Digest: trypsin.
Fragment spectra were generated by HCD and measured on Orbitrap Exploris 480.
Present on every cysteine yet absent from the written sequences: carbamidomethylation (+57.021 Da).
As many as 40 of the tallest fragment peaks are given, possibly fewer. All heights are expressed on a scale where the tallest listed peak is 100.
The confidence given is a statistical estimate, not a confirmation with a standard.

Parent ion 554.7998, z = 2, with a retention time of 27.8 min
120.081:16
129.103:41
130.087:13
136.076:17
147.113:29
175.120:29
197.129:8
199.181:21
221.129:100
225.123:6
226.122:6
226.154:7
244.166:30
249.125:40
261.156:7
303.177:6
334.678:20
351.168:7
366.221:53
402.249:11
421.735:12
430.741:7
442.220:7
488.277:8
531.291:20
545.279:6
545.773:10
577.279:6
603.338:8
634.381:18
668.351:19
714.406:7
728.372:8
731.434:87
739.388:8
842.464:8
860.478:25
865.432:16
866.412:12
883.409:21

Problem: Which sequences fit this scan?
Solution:
1. TFEPPRHPK, almost certain

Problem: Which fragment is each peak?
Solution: y1 147.113, y2 244.166, y5 634.381, y6 731.434, y6^2+ 366.221, y7 860.478, y7^2+ 430.741, b2 249.125, b6 728.372, b7 865.432, y1-H2O 129.103, y1-NH3 130.087, y2-H2O 226.154, y6-NH3 714.406, y7-H2O 842.464, y7-H2O^2+ 421.735, a2 221.129, int PPRH 488.277, imm(F) 120.081

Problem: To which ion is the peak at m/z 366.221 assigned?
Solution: The ion at m/z 366.221 is y6^2+, corresponding to the last 6 residues (PPRHPK), charge 2+.

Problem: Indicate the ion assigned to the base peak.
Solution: The peak at m/z 221.129 comes from a2, that is, the first 2 residues (TF), charge 1+, minus CO.

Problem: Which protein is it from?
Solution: Ribosomal protein L23A (RpL23A, Q5UAR5), residues 247 to 255.